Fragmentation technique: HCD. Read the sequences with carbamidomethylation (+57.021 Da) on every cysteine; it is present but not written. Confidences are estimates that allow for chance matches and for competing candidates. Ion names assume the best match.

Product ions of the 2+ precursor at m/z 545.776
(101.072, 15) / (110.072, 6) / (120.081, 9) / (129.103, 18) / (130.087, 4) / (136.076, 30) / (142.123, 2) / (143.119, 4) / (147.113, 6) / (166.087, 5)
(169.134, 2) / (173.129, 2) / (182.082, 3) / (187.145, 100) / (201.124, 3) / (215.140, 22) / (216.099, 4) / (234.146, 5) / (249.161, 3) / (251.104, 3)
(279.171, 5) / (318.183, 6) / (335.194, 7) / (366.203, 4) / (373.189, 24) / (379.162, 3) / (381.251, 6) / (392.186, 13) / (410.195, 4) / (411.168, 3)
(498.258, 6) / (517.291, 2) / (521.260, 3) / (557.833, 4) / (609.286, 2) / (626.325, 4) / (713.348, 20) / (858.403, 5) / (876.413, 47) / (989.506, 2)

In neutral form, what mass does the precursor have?
1089.537 Da, which is the difference m/z − 1.00728 multiplied by 2.

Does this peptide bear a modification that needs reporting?
No modifications to list.

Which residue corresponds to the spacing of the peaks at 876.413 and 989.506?
The gap amounts to 113.093; the matching residue is leucine or isoleucine (L/I) at residue mass 113.084.

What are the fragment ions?
| m/z | ion |
|---|---|
| 101.072 | imm Q |
| 129.103 | y1-H2O |
| 130.087 | y1-NH3 |
| 136.076 | imm Y |
| 147.113 | y1 |
| 187.145 | a2 |
| 215.140 | b2 |
| 216.099 | SQ internal |
| 234.146 | y2 |
| 251.104 | YS internal |
| 335.194 | y3 |
| 379.162 | YSQ internal |
| 498.258 | y4 |
| 609.286 | y5-NH3 |
| 713.348 | y6 |
| 858.403 | y7-H2O |
| 876.413 | y7 |
| 989.506 | y8 |

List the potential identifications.
TLYSQYTSK (99%)

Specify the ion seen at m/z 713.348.
For m/z 713.348, the assignment is y6: the last 6 residues (SQYTSK), charge 1+.